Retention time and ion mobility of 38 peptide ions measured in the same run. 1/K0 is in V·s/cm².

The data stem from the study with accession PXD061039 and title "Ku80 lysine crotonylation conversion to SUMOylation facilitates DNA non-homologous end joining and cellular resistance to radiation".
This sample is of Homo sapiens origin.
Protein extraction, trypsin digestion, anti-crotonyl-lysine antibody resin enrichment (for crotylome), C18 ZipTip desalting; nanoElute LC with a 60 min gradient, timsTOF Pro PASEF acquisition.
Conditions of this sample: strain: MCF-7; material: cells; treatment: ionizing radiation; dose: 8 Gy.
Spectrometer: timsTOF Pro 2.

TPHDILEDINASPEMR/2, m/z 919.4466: 42.8 min, 1/K0 1.102
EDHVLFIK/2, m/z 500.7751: 23.0 min, 1/K0 0.853
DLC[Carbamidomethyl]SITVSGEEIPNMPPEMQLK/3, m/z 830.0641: 72.0 min, 1/K0 0.963
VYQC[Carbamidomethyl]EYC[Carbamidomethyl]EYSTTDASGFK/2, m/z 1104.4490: 30.4 min, 1/K0 1.189
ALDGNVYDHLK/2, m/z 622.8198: 20.0 min, 1/K0 0.978
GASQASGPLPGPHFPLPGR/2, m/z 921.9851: 41.1 min, 1/K0 1.135
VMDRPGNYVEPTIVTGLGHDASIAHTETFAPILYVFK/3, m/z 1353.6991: 78.3 min, 1/K0 1.207
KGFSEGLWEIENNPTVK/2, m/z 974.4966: 44.5 min, 1/K0 1.175
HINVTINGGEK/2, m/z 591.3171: 12.5 min, 1/K0 0.931
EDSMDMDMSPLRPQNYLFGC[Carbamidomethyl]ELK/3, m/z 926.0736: 80.9 min, 1/K0 1.026
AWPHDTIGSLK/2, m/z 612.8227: 23.7 min, 1/K0 0.963
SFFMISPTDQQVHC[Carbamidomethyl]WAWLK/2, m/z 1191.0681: 75.1 min, 1/K0 1.319
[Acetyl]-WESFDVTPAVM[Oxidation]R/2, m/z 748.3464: 65.6 min, 1/K0 1.009
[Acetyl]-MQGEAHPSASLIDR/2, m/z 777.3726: 29.0 min, 1/K0 1.097
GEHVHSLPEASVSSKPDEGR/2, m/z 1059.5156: 7.0 min, 1/K0 1.153
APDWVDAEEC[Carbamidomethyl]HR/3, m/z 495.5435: 16.2 min, 1/K0 0.799
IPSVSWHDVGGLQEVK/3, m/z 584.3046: 44.2 min, 1/K0 0.864
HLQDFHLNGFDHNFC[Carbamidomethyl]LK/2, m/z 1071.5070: 43.1 min, 1/K0 1.252
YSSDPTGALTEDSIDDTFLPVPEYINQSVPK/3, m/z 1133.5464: 80.8 min, 1/K0 1.110
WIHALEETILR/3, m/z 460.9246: 48.7 min, 1/K0 0.779
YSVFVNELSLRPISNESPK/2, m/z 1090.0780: 54.1 min, 1/K0 1.261
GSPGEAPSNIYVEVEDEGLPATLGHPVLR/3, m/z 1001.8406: 68.1 min, 1/K0 1.186
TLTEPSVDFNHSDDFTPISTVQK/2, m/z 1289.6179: 50.9 min, 1/K0 1.305
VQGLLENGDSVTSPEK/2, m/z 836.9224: 26.6 min, 1/K0 1.077
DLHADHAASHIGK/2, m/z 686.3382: 0.0 min, 1/K0 0.988
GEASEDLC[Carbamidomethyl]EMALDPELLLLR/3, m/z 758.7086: 84.3 min, 1/K0 1.024
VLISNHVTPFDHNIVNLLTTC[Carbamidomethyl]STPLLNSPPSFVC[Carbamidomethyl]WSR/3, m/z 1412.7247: 82.3 min, 1/K0 1.221
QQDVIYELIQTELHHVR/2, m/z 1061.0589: 71.7 min, 1/K0 1.286
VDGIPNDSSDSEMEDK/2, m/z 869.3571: 18.4 min, 1/K0 1.092
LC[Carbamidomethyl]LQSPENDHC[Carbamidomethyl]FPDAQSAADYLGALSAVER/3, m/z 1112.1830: 73.7 min, 1/K0 1.027
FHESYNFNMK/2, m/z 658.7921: 18.9 min, 1/K0 0.970
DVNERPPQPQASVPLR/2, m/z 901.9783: 23.5 min, 1/K0 1.107
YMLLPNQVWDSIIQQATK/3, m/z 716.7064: 85.5 min, 1/K0 0.935
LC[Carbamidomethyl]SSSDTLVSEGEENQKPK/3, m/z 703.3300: 11.8 min, 1/K0 0.971
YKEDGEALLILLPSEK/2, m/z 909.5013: 59.1 min, 1/K0 1.142
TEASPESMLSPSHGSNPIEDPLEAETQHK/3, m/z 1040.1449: 45.3 min, 1/K0 1.064
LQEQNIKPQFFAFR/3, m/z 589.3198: 45.3 min, 1/K0 0.836
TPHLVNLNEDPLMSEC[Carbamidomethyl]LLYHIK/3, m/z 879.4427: 65.5 min, 1/K0 1.008